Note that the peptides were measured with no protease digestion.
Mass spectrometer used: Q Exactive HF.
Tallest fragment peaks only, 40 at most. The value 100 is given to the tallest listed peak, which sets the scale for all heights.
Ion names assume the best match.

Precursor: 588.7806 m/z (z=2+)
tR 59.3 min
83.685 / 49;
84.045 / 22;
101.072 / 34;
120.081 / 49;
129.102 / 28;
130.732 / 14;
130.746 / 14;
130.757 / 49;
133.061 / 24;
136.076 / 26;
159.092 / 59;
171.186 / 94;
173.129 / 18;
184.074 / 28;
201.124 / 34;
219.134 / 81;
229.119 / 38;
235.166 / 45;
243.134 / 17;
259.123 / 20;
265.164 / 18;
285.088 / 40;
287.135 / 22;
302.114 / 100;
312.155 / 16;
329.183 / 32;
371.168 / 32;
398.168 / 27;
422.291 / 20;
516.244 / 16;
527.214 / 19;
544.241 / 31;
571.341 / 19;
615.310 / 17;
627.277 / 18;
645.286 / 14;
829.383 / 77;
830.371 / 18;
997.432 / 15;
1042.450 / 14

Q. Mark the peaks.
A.
ion	m/z
b2+	302.114
y2+	219.134
immonium W	159.092
immonium Q	101.072
y2-H2O+	201.124
y3-H2O+	329.183
b4+	544.241
immonium E-H2O	84.045
internal-TGQ	287.135
b5-H2O+	627.277
b7+	830.371
y6-H2O+	615.310
a4+	516.244
b5+	645.286
b9-NH3+	1042.450

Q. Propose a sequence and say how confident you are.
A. WDIETGQQTV
Confidence in the match: very strong, 99%

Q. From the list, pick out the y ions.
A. y2.

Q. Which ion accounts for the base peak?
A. For m/z 302.114, the assignment is b2+: the first 2 residues (WD), charge 1+.

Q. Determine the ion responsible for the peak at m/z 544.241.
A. m/z 544.241 is b4+: the first 4 residues (WDIE), charge 1+.

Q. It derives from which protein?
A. Guanine nucleotide-binding protein G(I)/G(S)/G(T) subunit beta-2 (GNB2, P62879), residues 169 to 178.